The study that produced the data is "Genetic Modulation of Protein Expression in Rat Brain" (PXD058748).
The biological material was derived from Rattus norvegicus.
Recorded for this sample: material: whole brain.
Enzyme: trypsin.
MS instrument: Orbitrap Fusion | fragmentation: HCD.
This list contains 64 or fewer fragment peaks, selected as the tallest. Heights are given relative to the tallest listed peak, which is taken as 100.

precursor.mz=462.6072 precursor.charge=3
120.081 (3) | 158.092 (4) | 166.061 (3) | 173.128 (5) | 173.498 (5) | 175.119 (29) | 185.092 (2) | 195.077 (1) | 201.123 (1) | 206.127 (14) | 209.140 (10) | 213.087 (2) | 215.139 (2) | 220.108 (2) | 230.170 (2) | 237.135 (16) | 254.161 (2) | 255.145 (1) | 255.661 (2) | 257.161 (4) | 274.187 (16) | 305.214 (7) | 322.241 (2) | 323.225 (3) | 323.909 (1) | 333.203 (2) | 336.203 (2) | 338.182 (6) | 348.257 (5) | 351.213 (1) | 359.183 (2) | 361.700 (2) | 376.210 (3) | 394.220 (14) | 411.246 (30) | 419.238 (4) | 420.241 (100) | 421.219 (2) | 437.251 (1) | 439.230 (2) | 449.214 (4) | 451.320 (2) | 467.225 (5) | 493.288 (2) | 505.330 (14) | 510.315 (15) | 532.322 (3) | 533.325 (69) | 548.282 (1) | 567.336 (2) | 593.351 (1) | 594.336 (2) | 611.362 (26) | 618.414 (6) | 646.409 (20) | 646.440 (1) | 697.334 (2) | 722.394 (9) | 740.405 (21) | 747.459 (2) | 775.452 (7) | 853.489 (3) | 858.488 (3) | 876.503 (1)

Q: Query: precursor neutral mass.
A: 1384.800 Da, the result of (m/z minus 1.00728) times 3.

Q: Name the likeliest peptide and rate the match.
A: (tmtpro)-DLLETVHVR
How sure: confident, 99%

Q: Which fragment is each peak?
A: b1+ 420.241 | b2+ 533.325 | y3+ 411.246 | y1+ 175.119 | y5+ 611.362 | y6+ 740.405 | b3+ 646.409 | y2+ 274.187 | internal VH 237.135 | y4+ 510.315 | y3++ 206.127 | a2+ 505.330 | y3-NH3+ 394.220 | internal VH-CO 209.140 | y6-H2O+ 722.394 | b4+ 775.452 | cleaved tag 305.214 | internal TVH 338.182 | a3+ 618.414 | internal ETVH 467.225 | internal TV-CO 173.128 | y2-NH3+ 257.161 | y1-NH3+ 158.092 | b5-H2O+ 858.488 | y7+ 853.489 | internal VHV 336.203 | y4-NH3+ 493.288 | y5-NH3+ 594.336 | a4+ 747.459 | y6-H2O++ 361.700 | y4++ 255.661 | internal TVHV 437.251 | y5-H2O+ 593.351 | internal TV 201.123 | b5+ 876.503

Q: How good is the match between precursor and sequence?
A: m/z calculated: 462.6072. Resulting error: -0.1 ppm.